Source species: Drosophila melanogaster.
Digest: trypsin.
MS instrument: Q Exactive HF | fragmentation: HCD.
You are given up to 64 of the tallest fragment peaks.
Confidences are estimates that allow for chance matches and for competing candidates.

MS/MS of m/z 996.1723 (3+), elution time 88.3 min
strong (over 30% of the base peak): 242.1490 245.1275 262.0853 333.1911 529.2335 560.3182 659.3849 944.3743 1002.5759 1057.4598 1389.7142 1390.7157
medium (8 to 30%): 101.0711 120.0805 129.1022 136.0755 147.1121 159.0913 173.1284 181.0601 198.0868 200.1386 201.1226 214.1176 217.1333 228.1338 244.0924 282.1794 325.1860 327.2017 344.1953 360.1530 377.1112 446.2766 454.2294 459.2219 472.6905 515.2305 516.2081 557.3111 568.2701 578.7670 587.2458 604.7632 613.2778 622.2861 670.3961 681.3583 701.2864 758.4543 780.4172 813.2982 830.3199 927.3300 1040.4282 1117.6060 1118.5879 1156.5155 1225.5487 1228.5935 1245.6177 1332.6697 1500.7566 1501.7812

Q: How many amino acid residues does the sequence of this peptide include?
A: Number of residues: 26.

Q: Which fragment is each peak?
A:
147.1121,y1 +K
333.1911,y2 +W
446.2766,y3 +I
560.3182,y4 +N
659.3849,y5 +V
758.4543,y6 +V
1002.5759,y8 +PF
1117.6060,y9 +D
1389.7142,y12 +GSQ
262.0853,b2 +NM[Oxidation]
377.1112,b3 +D
587.2458,b5 +PL
701.2864,b6 +N
944.3743,b8 +EN
1057.4598,b9 +I
1156.5155,b10 +V
129.1022,y1-H2O
1500.7566,y13-NH3
198.0868,b2-CH4SO
813.2982,b7-NH3
1040.4282,b9-NH3
1225.5487,b11-H2O
173.1284,SL-CO internal
200.1386,LN-CO internal
201.1226,SL internal
214.1176,VN internal
217.1333,PF-CO internal
228.1338,LN internal
242.1490,LQ internal
244.0924,NE internal
245.1275,PF internal
325.1860,PLN internal
327.2017,NIV internal
344.1953,PFV internal
360.1530,DPF internal
454.2294,PLNE internal
459.2219,DPFV internal
568.2701,PLNEN internal
681.3583,PLNENI internal
101.0711,imm(Q)
120.0805,imm(F)
159.0913,imm(W)
1390.7157,y12+i

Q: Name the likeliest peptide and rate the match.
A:
#1 NM[Oxidation]DPLNENIVSLLQGSQDPFVVNIWK: 99%